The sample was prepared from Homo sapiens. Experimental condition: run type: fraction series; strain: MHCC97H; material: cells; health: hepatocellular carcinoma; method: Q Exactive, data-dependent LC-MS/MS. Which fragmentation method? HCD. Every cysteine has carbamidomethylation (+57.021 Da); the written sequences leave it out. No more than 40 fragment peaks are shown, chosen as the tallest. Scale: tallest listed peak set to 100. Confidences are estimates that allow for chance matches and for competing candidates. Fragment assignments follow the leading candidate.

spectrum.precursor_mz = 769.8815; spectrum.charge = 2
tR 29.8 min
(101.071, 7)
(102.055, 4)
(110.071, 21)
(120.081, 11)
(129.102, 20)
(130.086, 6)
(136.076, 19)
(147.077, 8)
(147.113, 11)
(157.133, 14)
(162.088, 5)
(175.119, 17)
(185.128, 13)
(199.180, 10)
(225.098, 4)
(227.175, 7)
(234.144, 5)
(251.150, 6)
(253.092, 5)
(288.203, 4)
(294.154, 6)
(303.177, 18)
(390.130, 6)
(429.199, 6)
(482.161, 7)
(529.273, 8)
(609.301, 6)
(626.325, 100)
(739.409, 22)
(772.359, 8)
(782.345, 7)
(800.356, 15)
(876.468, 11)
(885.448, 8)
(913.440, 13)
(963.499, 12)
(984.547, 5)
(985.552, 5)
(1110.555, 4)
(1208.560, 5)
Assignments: 175.119 y1+ +R, 303.177 y2+ +Q, 529.273 y4+ +PE, 626.325 y5+ +P, 739.409 y6+ +L, 876.468 y7+ +H, 963.499 y8+ +S, 185.128 b2+ +AL, 429.199 b4+ +ED, 800.356 b7+ +FSH, 913.440 b8+ +L, 609.301 y5-NH3+, 1208.560 y10-NH3+, 782.345 b7-H2O+, 157.133 a2+, 772.359 a7+, 885.448 a8+, 225.098 SH internal, 251.150 HL internal, 101.071 immonium Q, 102.055 immonium E, 110.071 immonium H, 120.081 immonium F
Proposed peptide: ALEDFSHLPPEQR, high
Molecular formula: C68H103N19O22
Monoisotopic mass: 1537.7525 Da
Precursor error: -2.6 ppm
Share of listed intensity explained: 72%
Bonds covered: 9 of 12